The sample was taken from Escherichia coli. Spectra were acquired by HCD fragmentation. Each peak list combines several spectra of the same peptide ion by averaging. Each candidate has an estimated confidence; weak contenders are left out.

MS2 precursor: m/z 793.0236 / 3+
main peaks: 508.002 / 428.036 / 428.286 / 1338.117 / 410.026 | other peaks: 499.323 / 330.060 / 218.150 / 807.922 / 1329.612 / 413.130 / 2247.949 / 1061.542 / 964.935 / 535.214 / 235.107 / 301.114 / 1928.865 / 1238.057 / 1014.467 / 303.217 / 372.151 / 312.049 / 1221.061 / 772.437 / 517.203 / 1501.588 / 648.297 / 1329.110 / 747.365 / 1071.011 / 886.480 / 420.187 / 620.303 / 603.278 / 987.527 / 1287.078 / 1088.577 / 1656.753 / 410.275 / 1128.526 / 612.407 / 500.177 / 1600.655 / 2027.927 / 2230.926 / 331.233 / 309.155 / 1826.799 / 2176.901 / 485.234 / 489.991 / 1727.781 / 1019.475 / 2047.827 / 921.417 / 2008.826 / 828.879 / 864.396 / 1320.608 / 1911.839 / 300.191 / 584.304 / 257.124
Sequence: YAGQDIVSNAS[Phospho]CTTNC[Carbamidomethyl]LAPLAK
Assignment confidence: likely
Alternative assignments: YAGQDIVSNASCT[Phospho]TNC[Carbamidomethyl]LAPLAK (unlikely)
Fragment annotation (best match):
y2	218.15
b2	235.11
int(AGQ)	257.12
int(IVS)	300.19
int(GQD)	301.11
y3	331.23
int(AGQD)	372.15
y4-H2O	410.28
b4	420.19
y4	428.29
y5	499.32
b5-H2O	517.20
b5	535.21
y6	612.41
a6	620.30
b6	648.30
b7	747.37
y7	772.44
y8	886.48
y9	987.53
b10	1019.48
y10	1088.58